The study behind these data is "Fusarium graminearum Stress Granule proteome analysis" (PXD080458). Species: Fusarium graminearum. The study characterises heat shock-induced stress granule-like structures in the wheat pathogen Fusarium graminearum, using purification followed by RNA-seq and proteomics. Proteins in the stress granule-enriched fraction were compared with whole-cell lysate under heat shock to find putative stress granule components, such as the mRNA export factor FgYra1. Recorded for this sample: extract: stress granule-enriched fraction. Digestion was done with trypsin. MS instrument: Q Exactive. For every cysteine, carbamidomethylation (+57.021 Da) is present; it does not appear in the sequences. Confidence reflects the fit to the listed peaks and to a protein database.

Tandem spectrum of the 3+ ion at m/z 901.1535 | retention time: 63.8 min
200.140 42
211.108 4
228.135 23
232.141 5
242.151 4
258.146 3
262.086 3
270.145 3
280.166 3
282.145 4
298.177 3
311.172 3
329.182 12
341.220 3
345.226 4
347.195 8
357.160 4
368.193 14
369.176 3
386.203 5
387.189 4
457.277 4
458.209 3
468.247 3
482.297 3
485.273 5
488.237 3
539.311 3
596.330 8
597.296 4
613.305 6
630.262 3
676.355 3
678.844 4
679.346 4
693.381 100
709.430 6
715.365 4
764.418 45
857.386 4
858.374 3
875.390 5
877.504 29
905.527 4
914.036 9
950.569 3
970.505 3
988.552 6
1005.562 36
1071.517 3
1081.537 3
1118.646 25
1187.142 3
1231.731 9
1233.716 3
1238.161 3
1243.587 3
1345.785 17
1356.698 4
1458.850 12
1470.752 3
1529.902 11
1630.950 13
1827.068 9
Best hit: NITGVETCPVTALNLLQLAPGGHLGR
Chance of being right: 99%
Other contenders: none
Modifications: only the fixed ones | Elemental formula: C117H197N35O36S | Precursor error: +0.2 ppm | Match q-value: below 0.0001 | Neutral mass: 2700.439 Da
Peak assignments: [(232.14, "y2"), (345.23, "y3"), (539.31, "y5"), (596.33, "y6"), (693.38, "y7"), (347.20, "y7²⁺"), (764.42, "y8"), (877.50, "y9"), (1005.56, "y10"), (1118.65, "y11"), (1231.73, "y12"), (1345.79, "y13"), (1458.85, "y14"), (1529.90, "y15"), (1630.95, "y16"), (1827.07, "y18"), (914.04, "y18²⁺"), (1187.14, "y23²⁺"), (228.14, "b2"), (329.18, "b3"), (386.20, "b4"), (485.27, "b5"), (715.37, "b7"), (875.39, "b8"), (1071.52, "b10"), (1356.70, "b13"), (676.36, "y7-NH3"), (905.53, "y18-NH3²⁺"), (211.11, "b2-NH3"), (311.17, "b3-H2O"), (368.19, "b4-H2O"), (369.18, "b4-NH3"), (468.25, "b5-NH3"), (597.30, "b6-NH3"), (857.39, "b8-H2O"), (858.37, "b8-NH3"), (200.14, "a2"), (457.28, "a5"), (242.15, "LQ internal"), (258.15, "TGV internal"), (262.09, "TC internal"), (280.17, "PVT-H2O internal"), (298.18, "PVT internal"), (341.22, "LNL internal"), (357.16, "CPV internal"), (387.19, "TGVE internal"), (458.21, "TCPV internal"), (482.30, "PVTAL internal")]